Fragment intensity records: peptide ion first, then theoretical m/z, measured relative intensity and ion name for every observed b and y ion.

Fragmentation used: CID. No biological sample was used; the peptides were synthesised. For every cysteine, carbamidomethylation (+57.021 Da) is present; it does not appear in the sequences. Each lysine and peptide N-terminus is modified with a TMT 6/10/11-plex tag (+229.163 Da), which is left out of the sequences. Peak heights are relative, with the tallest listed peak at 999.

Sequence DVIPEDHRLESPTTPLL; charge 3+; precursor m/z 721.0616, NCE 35
(245.186 22)[y2] (342.239 337)[y3] (345.197 34)[b1] (443.286 45)[y4] (444.266 34)[b2]
(518.269 11)[b7^2+] (557.350 67)[b3] (596.320 101)[b8^2+] (632.356 45)[y11^2+] (641.387 123)[y6]
(652.862 34)[b9^2+] (654.402 22)[b4] (689.870 56)[y12^2+] (728.419 56)[y7] (760.899 135)[b11^2+]
(783.445 45)[b5] (802.918 22)[y14^2+] (809.425 11)[b12^2+] (857.461 11)[y8] (859.460 112)[y15^2+]
(898.472 225)[b6] (908.994 11)[y16^2+] (910.473 999)[b14^2+] (970.546 11)[y9] (1015.541 101)[b16^2+]

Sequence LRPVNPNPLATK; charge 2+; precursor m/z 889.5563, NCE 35
(343.254 120)[b1] (376.276 460)[y1] (477.323 579)[y2] (499.355 290)[b2] (510.811 170)[b7^2+]
(548.361 500)[y3] (559.338 160)[b8^2+] (596.408 10)[b3] (615.880 170)[b9^2+] (651.398 180)[b10^2+]
(661.445 60)[y4] (695.477 140)[b4] (701.922 100)[b11^2+] (718.433 130)[y11^2+] (758.497 999)[y5]
(809.519 470)[b5] (872.540 310)[y6] (906.572 50)[b6] (969.593 659)[y7] (1020.615 699)[b7]
(1083.636 200)[y8] (1117.668 50)[b8] (1182.704 30)[y9] (1230.752 320)[b9] (1279.757 719)[y10]
(1301.789 539)[b10] (1402.837 210)[b11] (1435.858 40)[y11]

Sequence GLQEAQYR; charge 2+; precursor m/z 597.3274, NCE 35
(175.119 60)[y1] (287.192 140)[b1] (338.182 70)[y2] (400.276 190)[b2] (466.241 50)[y3]
(528.334 300)[b3] (537.278 939)[y4] (657.377 999)[b4] (666.321 110)[y5] (728.414 350)[b5]
(794.379 190)[y6] (856.473 739)[b6] (907.463 90)[y7] (1019.536 280)[b7]

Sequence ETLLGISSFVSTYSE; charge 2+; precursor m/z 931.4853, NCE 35
(359.213 20)[b1] (398.156 102)[y3] (460.260 20)[b2] (499.203 41)[y4] (573.345 122)[b3]
(586.235 428)[y5] (685.304 245)[y6] (686.429 326)[b4] (743.450 82)[b5] (832.372 122)[y7]
(856.534 999)[b6] (919.404 41)[y8] (943.566 184)[b7] (1006.436 612)[y9] (1030.598 143)[b8]
(1119.520 41)[y10] (1176.542 184)[y11] (1177.667 367)[b9] (1276.735 999)[b10] (1289.626 102)[y12]
(1363.767 122)[b11] (1464.815 122)[b12] (1627.878 41)[b13]

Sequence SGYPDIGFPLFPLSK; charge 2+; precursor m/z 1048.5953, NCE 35
(317.202 20)[b1] (374.224 80)[b2] (376.276 60)[y1] (463.308 120)[y2] (537.287 330)[b3]
(576.392 20)[y3] (634.340 10)[b4] (673.445 809)[y4] (674.416 40)[y10^2+] (749.367 999)[b5]
(780.455 20)[y12^2+] (820.513 250)[y5] (861.987 20)[y13^2+] (862.451 220)[b6] (919.472 260)[b7]
(933.597 40)[y6] (1030.650 799)[y7] (1066.541 440)[b8] (1163.593 30)[b9] (1177.718 120)[y8]
(1234.740 380)[y9] (1276.677 180)[b10] (1347.824 490)[y10] (1423.746 380)[b11] (1462.851 20)[y11]
(1559.903 380)[y12] (1633.883 40)[b13] (1720.915 30)[b14] (1722.967 10)[y13] (1779.988 20)[y14]

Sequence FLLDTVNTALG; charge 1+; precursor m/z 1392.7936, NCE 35
(490.323 224)[b2] (603.407 204)[b3] (718.434 999)[b4] (819.481 347)[b5] (918.550 408)[b6]
(1016.562 41)[y10] (1032.593 347)[b7] (1133.640 265)[b8] (1204.677 326)[b9] (1317.762 143)[b10]

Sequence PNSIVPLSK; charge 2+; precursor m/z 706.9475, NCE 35
(376.276 80)[y1] (441.266 60)[b2] (463.308 120)[y2] (528.298 180)[b3] (576.392 20)[y3]
(641.382 450)[b4] (673.445 999)[y4] (740.450 619)[b5] (772.513 400)[y5] (837.503 10)[b6]
(885.597 90)[y6] (950.587 60)[b7] (972.629 70)[y7] (1037.619 50)[b8] (1086.672 20)[y8]

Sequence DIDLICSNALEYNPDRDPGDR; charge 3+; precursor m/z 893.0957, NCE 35
(358.178 20)[y6^2+] (444.220 280)[y4] (573.308 50)[b3] (686.392 10)[b4] (799.476 20)[b5]
(1052.990 40)[y18^2+] (1117.533 999)[b17^2+] (1252.084 70)[b20^2+] (1473.746 10)[b11] (1962.932 10)[b15]